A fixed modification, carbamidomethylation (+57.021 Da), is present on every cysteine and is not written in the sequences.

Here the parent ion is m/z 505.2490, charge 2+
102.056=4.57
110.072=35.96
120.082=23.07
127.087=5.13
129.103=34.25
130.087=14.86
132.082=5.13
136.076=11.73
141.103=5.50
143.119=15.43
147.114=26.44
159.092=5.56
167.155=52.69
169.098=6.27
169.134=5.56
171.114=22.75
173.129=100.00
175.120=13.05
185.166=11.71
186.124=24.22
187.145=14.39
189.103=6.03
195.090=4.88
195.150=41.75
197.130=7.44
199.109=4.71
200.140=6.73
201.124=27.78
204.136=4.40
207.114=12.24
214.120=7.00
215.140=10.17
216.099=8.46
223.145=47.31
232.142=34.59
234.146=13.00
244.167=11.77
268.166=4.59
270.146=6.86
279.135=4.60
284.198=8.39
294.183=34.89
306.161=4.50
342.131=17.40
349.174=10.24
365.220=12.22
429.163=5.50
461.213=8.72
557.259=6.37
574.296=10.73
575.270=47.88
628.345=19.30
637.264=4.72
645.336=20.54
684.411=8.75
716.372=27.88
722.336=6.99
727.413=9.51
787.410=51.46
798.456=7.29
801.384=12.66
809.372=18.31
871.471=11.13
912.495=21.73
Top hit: SLSFPEDSK
Certainty: very high
Lower-ranked matches: none close
Mass error: +7.0 ppm
Intensity explained: 34%
Protein's organism: Candida albicans
Precursor neutral mass: 1008.483 Da
Residues whose order the peaks leave open: S1-L2, P5-E6
Matched peaks:
147.114,y(1)
234.146,y(2)
349.174,y(3)
575.270,y(5)
722.336,y(6)
809.372,y(7)
201.124,b(2)
129.103,y(1)-H2O
130.087,y(1)-NH3
557.259,y(5)-H2O
279.135,y(5)-H2O++
270.146,b(3)-H2O
173.129,a(2)
342.131,int. PED
429.163,int. PEDS
102.056,E immonium
120.082,F immonium

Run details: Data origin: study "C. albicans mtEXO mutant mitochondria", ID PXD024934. The sample was prepared from Candida albicans. Experimental condition: material: isolated mitochondria; extract: FASP trypsin digest. The enzyme used for digestion was trypsin. Peptides were fragmented with HCD and the spectra were recorded on LTQ Orbitrap Elite.